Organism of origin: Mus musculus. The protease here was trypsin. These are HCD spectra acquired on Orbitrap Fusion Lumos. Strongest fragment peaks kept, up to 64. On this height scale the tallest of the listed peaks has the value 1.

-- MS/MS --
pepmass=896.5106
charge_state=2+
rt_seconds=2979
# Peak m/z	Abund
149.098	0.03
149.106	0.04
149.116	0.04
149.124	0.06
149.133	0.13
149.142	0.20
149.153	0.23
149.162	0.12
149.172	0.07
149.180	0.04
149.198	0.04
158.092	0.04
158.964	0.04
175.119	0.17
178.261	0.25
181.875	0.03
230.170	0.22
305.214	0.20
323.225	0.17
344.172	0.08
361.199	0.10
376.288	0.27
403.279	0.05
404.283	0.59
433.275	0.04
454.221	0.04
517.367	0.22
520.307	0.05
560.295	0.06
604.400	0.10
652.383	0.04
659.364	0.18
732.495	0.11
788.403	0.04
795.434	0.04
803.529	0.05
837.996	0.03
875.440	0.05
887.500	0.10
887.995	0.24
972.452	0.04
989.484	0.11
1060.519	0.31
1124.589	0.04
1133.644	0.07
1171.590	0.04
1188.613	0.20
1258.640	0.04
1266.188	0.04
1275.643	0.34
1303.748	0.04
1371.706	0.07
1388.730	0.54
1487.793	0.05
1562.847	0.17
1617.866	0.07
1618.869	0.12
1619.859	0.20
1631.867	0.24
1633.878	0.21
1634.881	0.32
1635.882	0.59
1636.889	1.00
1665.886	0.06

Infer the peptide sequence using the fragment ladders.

The neutral mass of the precursor (m/z 896.5106, 2+) is 1791.007 Da.

Reading the y ions from the C-terminus, with water plus a proton (19.018) as the start:
y1 175.119: +156.101 = R
y2 361.199: +186.080 = W
y4 560.295: +199.096 = a gap that could be A + Q
y5 659.364: +99.069 = V
y6 788.403: +129.039 = E
y7 875.440: +87.037 = S
y8 989.484: +114.044 = N
y9 1060.519: +71.035 = A
MH+ - last y ion: 731.49 = an unassigned stretch

b-ion ladder, read starting at the N-terminus, from a single proton (1.007):
b 732.495: +731.488 = an unassigned stretch
b 803.529: +71.034 = A
b 1133.644: +330.115 = an unassigned stretch
b 1303.748: +170.104 = a gap that could be A + V, or G + L/I
From the final b ion to the whole peptide (MH+ minus water): 470.26 = an unassigned stretch

Joining the ladders at b 1303.748 and y 560.295: 71.02 = A
Joining the ladders at b 1303.748 and y 361.199: 128.07 = Q

What the steps support is [731.488 Da]ANSEVAQWR; they leave the rest open.

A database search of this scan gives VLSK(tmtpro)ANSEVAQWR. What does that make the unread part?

731.488 Da is VLSK(tmtpro), whose residues add up to 731.487.
The peptide's calculated mass is 1790.996 Da.

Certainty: 99%
Fragment assignments: y1-NH3 158.092, y1 175.119, intact tag 305.214, y2-NH3 344.172, y2 361.199, y4 560.295, b10++ 652.383, y5 659.364, b4 732.495, y6 788.403, b5 803.529, y7 875.440, precursor-H2O++ 887.500, precursor-NH3++ 887.995, y8-NH3 972.452, y8 989.484, y9 1060.519, b8 1133.644, b10 1303.748, y11-NH3 1562.847